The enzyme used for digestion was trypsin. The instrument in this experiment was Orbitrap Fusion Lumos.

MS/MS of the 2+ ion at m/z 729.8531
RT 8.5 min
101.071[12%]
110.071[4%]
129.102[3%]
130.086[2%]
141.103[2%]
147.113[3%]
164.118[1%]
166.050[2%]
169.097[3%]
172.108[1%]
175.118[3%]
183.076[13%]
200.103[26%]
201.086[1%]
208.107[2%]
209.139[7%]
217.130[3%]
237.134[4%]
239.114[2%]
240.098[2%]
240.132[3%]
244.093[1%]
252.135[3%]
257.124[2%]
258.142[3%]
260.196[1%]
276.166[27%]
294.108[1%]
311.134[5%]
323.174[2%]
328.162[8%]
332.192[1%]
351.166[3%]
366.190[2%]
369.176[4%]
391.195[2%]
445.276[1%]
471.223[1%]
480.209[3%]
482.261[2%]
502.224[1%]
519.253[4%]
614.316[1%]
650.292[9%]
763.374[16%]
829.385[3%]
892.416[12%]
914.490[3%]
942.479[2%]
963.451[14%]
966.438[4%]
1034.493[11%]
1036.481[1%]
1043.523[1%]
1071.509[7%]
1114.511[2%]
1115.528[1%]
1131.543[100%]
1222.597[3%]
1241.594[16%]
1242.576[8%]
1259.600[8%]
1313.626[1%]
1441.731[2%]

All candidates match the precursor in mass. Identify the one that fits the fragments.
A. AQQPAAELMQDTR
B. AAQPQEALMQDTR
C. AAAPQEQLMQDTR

Candidate A: AQQPAAELMQDTR.

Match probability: 99%
Annotation:
m/z 1131.543: y10
m/z 276.166: y2
m/z 200.103: b2
m/z 763.374: y6
m/z 1241.594: y11-H2O
m/z 963.451: y8
m/z 183.076: b2-NH3
m/z 101.071: imm Q
m/z 892.416: y7
m/z 1034.493: y9
m/z 650.292: y5
m/z 1259.600: y11
m/z 328.162: b3
m/z 1242.576: y11-NH3
m/z 311.134: b3-NH3
m/z 519.253: y4
m/z 369.176: int. PAAE
m/z 169.097: int. PA
m/z 175.118: y1
m/z 240.132: int. PAA
m/z 1114.511: y10-NH3
m/z 141.103: int. PA-CO
m/z 257.124: int. QQ
m/z 391.195: y3
m/z 482.261: int. PAAEL
m/z 172.108: a2
m/z 201.086: int. AE
m/z 502.224: y4-NH3
m/z 244.093: int. QD